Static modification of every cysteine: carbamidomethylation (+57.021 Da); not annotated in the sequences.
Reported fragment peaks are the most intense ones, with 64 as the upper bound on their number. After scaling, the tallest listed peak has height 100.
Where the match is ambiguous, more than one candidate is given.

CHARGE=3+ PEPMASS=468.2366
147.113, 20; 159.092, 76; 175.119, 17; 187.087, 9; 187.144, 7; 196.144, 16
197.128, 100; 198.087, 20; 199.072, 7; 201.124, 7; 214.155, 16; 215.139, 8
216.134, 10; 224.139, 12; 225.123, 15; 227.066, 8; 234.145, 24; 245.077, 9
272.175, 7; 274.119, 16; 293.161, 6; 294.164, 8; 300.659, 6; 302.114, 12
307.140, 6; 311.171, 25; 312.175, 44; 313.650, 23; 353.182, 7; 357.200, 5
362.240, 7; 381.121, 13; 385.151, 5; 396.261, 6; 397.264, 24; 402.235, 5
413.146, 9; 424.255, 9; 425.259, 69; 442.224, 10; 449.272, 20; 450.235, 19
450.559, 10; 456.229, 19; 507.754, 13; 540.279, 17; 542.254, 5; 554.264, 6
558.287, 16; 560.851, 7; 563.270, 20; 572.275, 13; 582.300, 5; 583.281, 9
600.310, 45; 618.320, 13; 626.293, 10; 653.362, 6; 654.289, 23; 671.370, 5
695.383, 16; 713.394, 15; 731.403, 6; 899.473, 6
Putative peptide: no peptide assigned
Neutral mass: 1401.688 Da

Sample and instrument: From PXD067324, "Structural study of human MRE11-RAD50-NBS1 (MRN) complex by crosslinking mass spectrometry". The sample comes from Homo sapiens. Digestion enzyme: trypsin. Tandem mass spectra were obtained on Orbitrap Exploris 480. Fragment m/z values are singly charged equivalents where a charge could be assigned, and as recorded otherwise.